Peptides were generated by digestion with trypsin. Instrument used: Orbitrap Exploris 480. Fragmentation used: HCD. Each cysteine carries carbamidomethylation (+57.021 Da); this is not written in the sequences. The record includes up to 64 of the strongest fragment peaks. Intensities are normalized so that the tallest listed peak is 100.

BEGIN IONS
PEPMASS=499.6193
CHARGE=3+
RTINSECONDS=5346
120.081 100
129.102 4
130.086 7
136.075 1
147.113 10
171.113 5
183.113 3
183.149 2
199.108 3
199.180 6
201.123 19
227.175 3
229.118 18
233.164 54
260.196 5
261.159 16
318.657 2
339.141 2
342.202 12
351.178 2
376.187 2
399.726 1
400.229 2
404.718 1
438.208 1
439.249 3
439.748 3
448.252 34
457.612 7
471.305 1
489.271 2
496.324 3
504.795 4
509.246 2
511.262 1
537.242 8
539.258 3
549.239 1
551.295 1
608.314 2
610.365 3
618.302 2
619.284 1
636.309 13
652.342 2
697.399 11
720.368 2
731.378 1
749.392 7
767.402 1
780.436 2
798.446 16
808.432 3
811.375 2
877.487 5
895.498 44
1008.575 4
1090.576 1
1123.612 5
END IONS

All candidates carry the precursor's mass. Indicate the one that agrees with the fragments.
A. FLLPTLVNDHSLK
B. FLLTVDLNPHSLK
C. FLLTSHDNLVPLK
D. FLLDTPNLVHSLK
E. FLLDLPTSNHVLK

FLLDLPTSNHVLK, option E.

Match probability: 0.99
Marked peaks:
ion	m/z
y1+	147.11
y2+	260.20
y4+	496.32
y5+	610.37
y6+	697.40
y7+	798.45
y7++	399.73
y8+	895.50
y8++	448.25
y9+	1008.58
y9++	504.80
y10+	1123.61
b2+	261.16
b4+	489.27
y1-H2O+	129.10
y1-NH3+	130.09
y7-H2O+	780.44
y8-H2O+	877.49
y8-H2O++	439.25
a2+	233.16
internal-PT-CO	171.11
internal-PT	199.11
internal-LL-CO	199.18
internal-LD-CO	201.12
internal-LL	227.18
internal-LD	229.12
internal-SNH	339.14
internal-LLD	342.20
internal-NHV	351.18
internal-SNHV	438.21
internal-PTSNH	537.24
internal-PTSNHV	636.31
immonium F	120.08